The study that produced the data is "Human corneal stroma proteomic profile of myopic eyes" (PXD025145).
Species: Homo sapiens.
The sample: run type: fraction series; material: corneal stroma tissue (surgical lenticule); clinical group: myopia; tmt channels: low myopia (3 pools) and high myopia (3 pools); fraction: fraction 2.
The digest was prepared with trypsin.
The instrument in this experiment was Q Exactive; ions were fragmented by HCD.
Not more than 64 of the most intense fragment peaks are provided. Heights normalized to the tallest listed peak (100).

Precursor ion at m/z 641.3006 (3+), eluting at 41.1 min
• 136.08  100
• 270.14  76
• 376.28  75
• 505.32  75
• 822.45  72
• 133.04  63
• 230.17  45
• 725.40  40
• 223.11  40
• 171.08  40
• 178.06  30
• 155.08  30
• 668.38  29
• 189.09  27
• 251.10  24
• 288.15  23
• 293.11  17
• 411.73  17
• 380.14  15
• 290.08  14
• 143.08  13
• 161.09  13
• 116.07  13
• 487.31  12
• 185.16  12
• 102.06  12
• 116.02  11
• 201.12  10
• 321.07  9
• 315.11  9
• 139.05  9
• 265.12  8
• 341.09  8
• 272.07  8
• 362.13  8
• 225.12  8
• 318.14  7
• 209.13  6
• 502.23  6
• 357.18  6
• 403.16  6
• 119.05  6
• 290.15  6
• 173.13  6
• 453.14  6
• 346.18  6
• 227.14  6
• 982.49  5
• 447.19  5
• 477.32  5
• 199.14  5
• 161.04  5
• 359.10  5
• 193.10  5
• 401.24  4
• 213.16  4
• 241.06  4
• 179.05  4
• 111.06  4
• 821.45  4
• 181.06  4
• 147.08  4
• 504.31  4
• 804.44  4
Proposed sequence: STVISYEC[Carbamidomethyl]C[Carbamidomethyl]PGYEK[TMT6plex], probability 0.99
Mods: carbamidomethylation on C8, carbamidomethylation on C9 and a TMT 6/10/11-plex tag on K14 | Molecular formula: C80[13C]4H129N18[15N]O28S2 | Calculated monoisotopic mass: 1920.8800 Da | Share of listed intensity explained: 83% | Backbone bonds with an ion: 9 of 13
Fragment matches: 102.06 [immonium E] | 133.04 [immonium C(cam)] | 136.08 [immonium Y] | 155.08 [internal PG] | 161.09 [a2] | 171.08 [b2-H2O] | 173.13 [internal TV-CO] | 185.16 [internal VI-CO] | 189.09 [b2] | 201.12 [internal TV] | 213.16 [internal VI] | 223.11 [internal SY-CO] | 230.17 [cleaved tag] | 251.10 [internal SY] | 265.12 [internal YE-CO] | 270.14 [b3-H2O] | 272.07 [internal EC[Carbamidomethyl]-H2O] | 288.15 [b3] | 290.08 [internal EC[Carbamidomethyl]] | 293.11 [internal YE] | 315.11 [internal C[Carbamidomethyl]PG] | 318.14 [internal PGY] | 321.07 [internal C[Carbamidomethyl]C[Carbamidomethyl]] | 362.13 [internal SYE-H2O] | 376.28 [y1] | 380.14 [internal SYE] | 401.24 [b4] | 411.73 [y5++] | 447.19 [internal PGYE] | 453.14 [internal YEC[Carbamidomethyl]] | 487.31 [y2-H2O] | 505.32 [y2] | 668.38 [y3] | 725.40 [y4] | 804.44 [y5-H2O] | 822.45 [y5] | 982.49 [y6]